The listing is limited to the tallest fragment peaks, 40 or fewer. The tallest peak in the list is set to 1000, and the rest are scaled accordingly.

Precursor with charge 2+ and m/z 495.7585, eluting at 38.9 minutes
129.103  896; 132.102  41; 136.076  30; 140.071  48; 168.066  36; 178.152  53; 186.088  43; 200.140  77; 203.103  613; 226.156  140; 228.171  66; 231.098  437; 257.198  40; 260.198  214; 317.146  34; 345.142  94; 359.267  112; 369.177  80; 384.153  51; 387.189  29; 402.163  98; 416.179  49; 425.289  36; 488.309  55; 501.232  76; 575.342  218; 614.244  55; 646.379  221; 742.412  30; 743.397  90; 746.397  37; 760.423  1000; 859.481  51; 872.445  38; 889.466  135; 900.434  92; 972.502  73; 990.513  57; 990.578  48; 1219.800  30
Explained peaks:
* 132.102 = y1
* 260.198 = y2
* 359.267 = y3
* 488.309 = y4
* 575.342 = y5
* 646.379 = y6
* 760.423 = y7
* 889.466 = y8
* 231.098 = b2
* 345.142 = b3
* 416.179 = b4
* 742.412 = y7-H2O
* 743.397 = y7-NH3
* 872.445 = y8-NH3
* 614.244 = b6-H2O
* 203.103 = a2
* 317.146 = a3
* 990.513 = prec
* 186.088 = internal NA
* 228.171 = internal VK
* 387.189 = internal ASEV
* 402.163 = internal ENAS
Plausible peptides: {"TENASEVKI": "99%"}
PTMs: none
Formula: C41H71N11O17
Calculated mass: 989.5029 Da
Cleavages seen: 8 of 8
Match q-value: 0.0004
Source protein: Large ribosomal subunit protein uL1m (MRPL1, Q9BYD6)
Position in protein: 161-169
Organism: Homo sapiens
Precursor neutral mass: 989.502 Da
Residues the ladder does not order: none

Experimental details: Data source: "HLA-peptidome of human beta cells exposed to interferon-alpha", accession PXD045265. The sample was sourced from Homo sapiens. Immunopeptidomics of the human ECN90 beta-cell line, resting or exposed to interferon-alpha, to see how the cytokine changes the HLA class I peptide repertoire. Only interferon-alpha-treated runs are present in this subset, with biological replicates split into odd and even HPLC fractions. Sample conditions: strain: ECN90 beta-cell line; material: pancreatic beta cells; treatment: interferon-alpha; fraction: even HPLC fractions pool. Take into account that no protease digestion was applied to these peptides. Spectra from Q Exactive HF.